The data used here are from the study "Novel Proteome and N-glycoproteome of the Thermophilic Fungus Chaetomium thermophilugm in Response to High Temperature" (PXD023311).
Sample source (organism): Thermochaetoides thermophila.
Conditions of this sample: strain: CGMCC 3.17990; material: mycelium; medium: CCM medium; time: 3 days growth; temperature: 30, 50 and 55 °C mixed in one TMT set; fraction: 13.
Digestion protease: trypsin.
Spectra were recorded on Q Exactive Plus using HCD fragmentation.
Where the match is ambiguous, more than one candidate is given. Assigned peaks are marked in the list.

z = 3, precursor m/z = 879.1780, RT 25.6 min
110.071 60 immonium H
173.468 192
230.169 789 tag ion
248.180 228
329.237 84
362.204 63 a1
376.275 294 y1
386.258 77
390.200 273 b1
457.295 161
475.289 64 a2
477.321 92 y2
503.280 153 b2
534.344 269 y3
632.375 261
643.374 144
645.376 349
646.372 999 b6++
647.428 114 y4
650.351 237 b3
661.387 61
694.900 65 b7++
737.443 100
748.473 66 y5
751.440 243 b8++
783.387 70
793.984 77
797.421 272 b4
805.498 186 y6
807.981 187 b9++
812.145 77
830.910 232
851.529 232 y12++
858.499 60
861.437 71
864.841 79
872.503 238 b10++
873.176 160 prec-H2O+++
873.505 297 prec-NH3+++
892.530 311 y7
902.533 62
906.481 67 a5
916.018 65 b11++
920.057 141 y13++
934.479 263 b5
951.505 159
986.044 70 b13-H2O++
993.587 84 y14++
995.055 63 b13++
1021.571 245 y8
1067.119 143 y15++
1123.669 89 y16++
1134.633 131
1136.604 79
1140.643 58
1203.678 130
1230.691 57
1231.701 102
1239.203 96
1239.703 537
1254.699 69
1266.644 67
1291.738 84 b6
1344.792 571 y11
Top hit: [+229.1629]-C[+57.0215]IFFHK[+229.1629]PLLESGTLGTK[+229.1629]
Estimated confidence: 0.99
Not ruled out: nothing close
Mods: a TMT 6/10/11-plex tag on the N-terminus, carbamidomethylation on C1, a TMT 6/10/11-plex tag on K6 and a TMT 6/10/11-plex tag on K17
Formula: C114[13C]12H202N25[15N]3O30S
Monoisotopic mass: 2634.5176 Da
Matched intensity: 66%
Bonds covered: 16 of 16
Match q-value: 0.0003
From protein: peptidylprolyl isomerase (CTHT_0030680, G0S447)
Position in protein: 710-726
Protein's organism: Chaetomium thermophilum
Measured neutral mass: 2634.512 Da
Order not shown by the fragments: none